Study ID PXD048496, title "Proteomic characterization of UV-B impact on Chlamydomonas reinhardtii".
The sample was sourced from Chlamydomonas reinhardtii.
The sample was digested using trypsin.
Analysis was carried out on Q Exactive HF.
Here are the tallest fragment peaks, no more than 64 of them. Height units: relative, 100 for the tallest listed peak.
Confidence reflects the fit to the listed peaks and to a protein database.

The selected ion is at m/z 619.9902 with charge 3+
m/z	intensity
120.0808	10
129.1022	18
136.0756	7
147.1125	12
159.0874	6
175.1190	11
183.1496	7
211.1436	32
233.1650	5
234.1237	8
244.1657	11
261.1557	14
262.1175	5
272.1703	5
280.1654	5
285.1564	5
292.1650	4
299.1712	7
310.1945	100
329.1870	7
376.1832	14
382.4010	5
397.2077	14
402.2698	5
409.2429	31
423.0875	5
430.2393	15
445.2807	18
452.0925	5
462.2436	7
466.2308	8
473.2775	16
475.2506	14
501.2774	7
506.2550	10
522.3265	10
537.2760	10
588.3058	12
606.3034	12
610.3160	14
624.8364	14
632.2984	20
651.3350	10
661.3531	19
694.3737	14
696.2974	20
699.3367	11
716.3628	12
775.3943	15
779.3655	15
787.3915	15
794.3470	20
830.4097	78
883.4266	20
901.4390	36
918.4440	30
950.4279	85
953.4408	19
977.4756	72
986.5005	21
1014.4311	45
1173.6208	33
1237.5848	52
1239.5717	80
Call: [Gln->pyro-Glu]-QTIANVTTKQESVVDNK (prob. 90%)
PTMs: cyclisation to pyroglutamate on the N-terminus; Molecular formula: C78H132N22O30; Precursor mass error: +0.4 ppm; Share of listed intensity explained: 15%; Protein match: Small ribosomal subunit protein uS3c (rps3, A0A218N8I0); Position in protein: 417-433; Protein's organism: Chlamydomonas reinhardtii; Residues the ladder does not order: Q1-A4, N5-V6, T7-K9, Q10-E11, S12-V13
Peak annotations: [(129.1022, "y1-H2O"), (147.1125, "y1"), (261.1557, "y2"), (376.1832, "y3"), (397.2077, "b4"), (462.2436, "b9-NH3++"), (475.2506, "y4"), (610.3160, "b6"), (661.3531, "y6"), (901.4390, "y8-NH3"), (918.4440, "y8")]
Probably co-isolated: NFFNQSAPGTR [z=2] - y1 175.1190, b2 262.1175, y4 430.2393, y5 501.2774, y6 588.3058, y7 716.3628, y8 830.4097, y9 977.4756